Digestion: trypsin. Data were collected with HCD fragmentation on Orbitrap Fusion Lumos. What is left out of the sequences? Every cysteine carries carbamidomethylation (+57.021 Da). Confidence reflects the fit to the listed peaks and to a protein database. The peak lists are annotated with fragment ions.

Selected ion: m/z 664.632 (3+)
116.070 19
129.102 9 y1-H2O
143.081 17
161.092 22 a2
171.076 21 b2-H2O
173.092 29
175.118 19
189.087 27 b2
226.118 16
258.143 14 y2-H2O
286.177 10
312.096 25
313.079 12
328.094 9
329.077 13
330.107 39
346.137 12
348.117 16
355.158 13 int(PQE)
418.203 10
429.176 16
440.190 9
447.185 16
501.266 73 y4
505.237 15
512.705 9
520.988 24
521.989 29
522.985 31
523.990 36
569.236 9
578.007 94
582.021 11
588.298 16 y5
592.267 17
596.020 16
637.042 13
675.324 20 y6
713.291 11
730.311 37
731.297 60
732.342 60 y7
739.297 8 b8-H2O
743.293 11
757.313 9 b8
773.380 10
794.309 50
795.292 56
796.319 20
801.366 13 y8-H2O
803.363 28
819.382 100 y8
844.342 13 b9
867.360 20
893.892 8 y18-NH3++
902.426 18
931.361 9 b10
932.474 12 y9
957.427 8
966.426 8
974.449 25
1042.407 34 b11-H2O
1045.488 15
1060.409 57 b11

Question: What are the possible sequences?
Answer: STEGSSHASSEISGSSPQEK
Chance of being right: 0.99

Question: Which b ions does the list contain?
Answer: b2, b8, b9, b10 and b11.

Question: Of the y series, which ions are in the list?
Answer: y4, y5, y6, y7, y8 and y9.

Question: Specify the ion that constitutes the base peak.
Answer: The identity of the m/z 819.382 peak is y8: the last 8 residues (SGSSPQEK), charge 1+.

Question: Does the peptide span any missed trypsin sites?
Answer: There are none.